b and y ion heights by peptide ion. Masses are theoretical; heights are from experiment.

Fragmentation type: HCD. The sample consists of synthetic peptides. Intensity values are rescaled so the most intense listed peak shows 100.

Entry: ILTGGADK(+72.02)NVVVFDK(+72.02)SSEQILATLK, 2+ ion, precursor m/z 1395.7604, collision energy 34
147.113 29 y1
227.175 34 b2
260.197 19 y2
361.245 61 y3
432.282 57 y4
513.303 30 b6
545.366 100 y5
628.330 19 b7
658.450 36 y6
786.508 36 y7
828.446 36 b8
942.489 26 b9
1002.583 25 y9
1041.557 33 b10
1089.615 47 y10
1289.731 42 y11
1404.758 60 y12
1551.826 97 y13
1650.895 73 y14
1749.963 49 y15
1963.075 18 y17

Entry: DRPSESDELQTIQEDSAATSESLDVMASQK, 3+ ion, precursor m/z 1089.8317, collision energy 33
147.113 40 y1
181.605 100 y3^2
362.203 59 y3
433.241 45 y4
515.228 30 b9^2
564.281 74 y5
778.376 47 y7
916.364 78 b8
978.492 41 y9
1029.448 55 b9
1107.535 28 y10
1157.507 87 b10
1194.567 43 y11
1258.555 56 b11
1295.615 53 y12
1366.652 34 y13
1371.639 64 b12

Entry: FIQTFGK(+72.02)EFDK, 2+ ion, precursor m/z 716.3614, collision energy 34
147.113 51 y1
261.160 34 b2
262.140 26 y2
389.218 12 b3
409.208 40 y3
471.732 4 y7^2
490.266 6 b4
538.251 39 y4
738.367 22 y5
795.388 100 y6
942.457 84 y7
1043.504 91 y8
1171.563 42 y9
1284.647 5 y10

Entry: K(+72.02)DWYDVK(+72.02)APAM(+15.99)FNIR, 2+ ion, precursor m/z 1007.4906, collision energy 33
175.119 19 y1
288.203 5 y2
316.150 76 b2
402.246 7 y3
502.230 82 b3
549.314 14 y4
665.293 13 b4
696.350 4 y5
780.320 26 b5
864.440 100 y7
879.388 11 b6
935.477 74 y8
1079.504 4 b7
1135.593 64 y9
1150.542 2 b8
1234.661 29 y10
1349.688 36 y11
1512.752 19 y12

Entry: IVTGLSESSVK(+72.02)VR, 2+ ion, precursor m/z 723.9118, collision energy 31
175.119 100 y1
213.160 34 b2
274.187 14 y2
314.207 13 b3
371.229 17 b4
474.303 9 y3
484.313 6 b5
567.312 3 y10^2
573.372 1 y4
660.404 13 y5
747.436 18 y6
876.479 13 y7
963.511 49 y8
1076.595 4 y9
1133.616 6 y10
1234.664 20 y11